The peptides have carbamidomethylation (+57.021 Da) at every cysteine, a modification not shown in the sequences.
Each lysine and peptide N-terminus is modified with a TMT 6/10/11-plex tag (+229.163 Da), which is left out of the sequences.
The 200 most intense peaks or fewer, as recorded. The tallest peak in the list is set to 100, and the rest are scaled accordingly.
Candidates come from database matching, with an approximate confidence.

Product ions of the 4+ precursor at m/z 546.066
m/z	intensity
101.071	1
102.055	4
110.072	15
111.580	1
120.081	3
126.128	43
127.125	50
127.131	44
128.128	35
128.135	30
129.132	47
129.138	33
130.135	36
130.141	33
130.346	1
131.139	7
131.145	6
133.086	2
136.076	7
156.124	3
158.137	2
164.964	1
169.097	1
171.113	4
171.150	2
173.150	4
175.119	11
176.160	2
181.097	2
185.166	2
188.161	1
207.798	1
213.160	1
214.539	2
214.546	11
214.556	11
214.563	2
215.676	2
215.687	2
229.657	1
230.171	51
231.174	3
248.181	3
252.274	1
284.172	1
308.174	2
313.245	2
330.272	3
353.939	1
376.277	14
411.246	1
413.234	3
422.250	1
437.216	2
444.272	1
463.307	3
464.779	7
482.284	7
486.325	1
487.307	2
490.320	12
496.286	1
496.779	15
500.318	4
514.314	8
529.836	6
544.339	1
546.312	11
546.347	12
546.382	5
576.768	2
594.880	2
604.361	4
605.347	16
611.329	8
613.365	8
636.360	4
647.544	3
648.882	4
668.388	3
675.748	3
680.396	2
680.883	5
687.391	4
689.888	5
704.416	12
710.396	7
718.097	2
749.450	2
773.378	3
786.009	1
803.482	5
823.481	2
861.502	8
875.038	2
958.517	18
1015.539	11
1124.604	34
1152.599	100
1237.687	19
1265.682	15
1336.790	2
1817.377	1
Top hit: GVSVDRN[Deamidated]GHIIVVDNK [98%]
Formula: C89[13C]8H163N25[15N]2O29
Matched intensity: 73%
Bonds covered: 11 of 15
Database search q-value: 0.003
Observed mass: 2180.235 Da
Order taken from the database: G1-D5
Labelled peaks: y1 (376.277), y2 (490.320), y3 (605.347), y4 (704.416), y5 (803.482), b5 (687.391), b6^2 (422.250), b7 (958.517), b8 (1015.539), b9 (1152.599), b10 (1265.682), b11^2 (689.888), b11-H2O^2 (680.883), a9 (1124.604), a10 (1237.687), internal IV-CO (185.166), internal IV (213.160), internal GHI (308.174), internal HIIV (463.307), H immonium (110.072), whole tag (230.171), tag reporter (126.128), tag reporter (127.125), tag reporter (127.131), tag reporter (128.128), tag reporter (128.135), tag reporter (129.132), tag reporter (129.138), tag reporter (130.135), tag reporter (130.141), tag reporter (131.139), tag reporter (131.145), whole tag 13C (231.174)

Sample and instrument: Origin (species): Homo sapiens. Proteolysis: trypsin. MS instrument: Q Exactive HF-X. Charge deconvolution was applied to those fragments whose charge was readable.